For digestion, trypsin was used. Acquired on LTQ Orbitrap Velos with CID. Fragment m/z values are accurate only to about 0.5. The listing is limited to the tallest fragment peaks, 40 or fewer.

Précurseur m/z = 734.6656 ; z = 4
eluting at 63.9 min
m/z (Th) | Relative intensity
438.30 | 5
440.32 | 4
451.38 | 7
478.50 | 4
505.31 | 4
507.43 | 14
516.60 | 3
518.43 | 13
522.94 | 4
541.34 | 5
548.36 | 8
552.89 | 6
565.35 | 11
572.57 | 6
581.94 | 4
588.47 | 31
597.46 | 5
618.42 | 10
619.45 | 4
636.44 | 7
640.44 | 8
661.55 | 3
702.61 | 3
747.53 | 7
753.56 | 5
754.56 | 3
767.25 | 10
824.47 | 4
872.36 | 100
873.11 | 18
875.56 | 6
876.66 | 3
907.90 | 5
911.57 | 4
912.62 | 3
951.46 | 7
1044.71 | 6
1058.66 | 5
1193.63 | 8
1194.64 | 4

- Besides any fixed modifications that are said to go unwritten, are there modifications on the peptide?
  Yes, the peptide carries an iTRAQ 8-plex tag on the N-terminus, carbamidomethylation on C6 and an iTRAQ 8-plex tag on K21.

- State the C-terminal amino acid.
  Lysine (K)

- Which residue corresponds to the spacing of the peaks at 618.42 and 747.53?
  For a gap of 129.11, the match is glutamate (E), with residue mass 129.04.

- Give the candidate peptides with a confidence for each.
  (+304.21)-SLIEQC(+57.02)SAPLPPSIFLELANK(+304.21)
Confidence in the match: 99%
Alternatives: n/a

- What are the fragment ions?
  872.36 is y13++, 588.47 is b8-H2O++, 518.43 is b6++, 565.35 is y2, 767.25 is y11++, 618.42 is b3, 1193.63 is b8, 548.36 is y2-NH3, 747.53 is b4, 451.38 is y1, 636.44 is y3, 875.56 is b5, 505.31 is b2, 1194.64 is b8 isotope, 702.61 is b10++, 876.66 is b5 isotope

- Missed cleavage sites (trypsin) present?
  It has none.

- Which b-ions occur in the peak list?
  b2, b3, b4, b5, b6, b8 and b10.

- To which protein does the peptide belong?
  Farnesyl pyrophosphate synthase (Fdps, P05369, Rattus norvegicus), residues 327 to 347; it is shared, with other genes numbering 1.

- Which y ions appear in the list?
  y1, y2, y3, y11 and y13.